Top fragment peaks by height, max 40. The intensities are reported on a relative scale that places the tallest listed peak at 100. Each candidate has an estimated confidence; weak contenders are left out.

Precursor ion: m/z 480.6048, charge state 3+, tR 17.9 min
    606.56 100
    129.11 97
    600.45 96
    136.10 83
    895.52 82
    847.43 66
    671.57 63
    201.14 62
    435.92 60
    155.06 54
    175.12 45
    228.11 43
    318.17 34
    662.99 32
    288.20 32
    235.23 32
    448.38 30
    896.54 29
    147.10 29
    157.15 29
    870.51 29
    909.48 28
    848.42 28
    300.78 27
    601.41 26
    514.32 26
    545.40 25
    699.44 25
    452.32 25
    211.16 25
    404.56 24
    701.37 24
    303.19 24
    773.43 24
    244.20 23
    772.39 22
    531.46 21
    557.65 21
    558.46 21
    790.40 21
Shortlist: {"VQPGYPVVPAEKR": 0.99}
Modified residues: none; Formula: C66H106N18O18; Precursor mass error: -0.5 ppm; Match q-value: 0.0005
Labelled peaks: 175.12 y1 +R | 303.19 y2 +K | 600.45 y5 +PAE | 300.78 y5^2+ | 699.44 y6 +V | 895.52 y8 +PV | 448.38 y8^2+ | 228.11 b2 +VQ | 545.40 b5 +PGY | 157.15 y1-H2O | 211.16 b2-NH3 | 136.10 imm(Y) | 601.41 y5 13C | 896.54 y8 13C

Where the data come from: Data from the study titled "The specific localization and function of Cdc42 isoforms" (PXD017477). The sample was obtained from Homo sapiens. Recorded for this sample: strain: HEK; material: cell lysate; extract: GFP-Trap immunoprecipitation, on-bead trypsin/LysC digest; time: 2 days after transfection. Digest: trypsin. Tandem mass spectra were obtained on Orbitrap Fusion by means of HCD fragmentation. Low-resolution MS/MS; allow 0.5 m/z on fragment masses.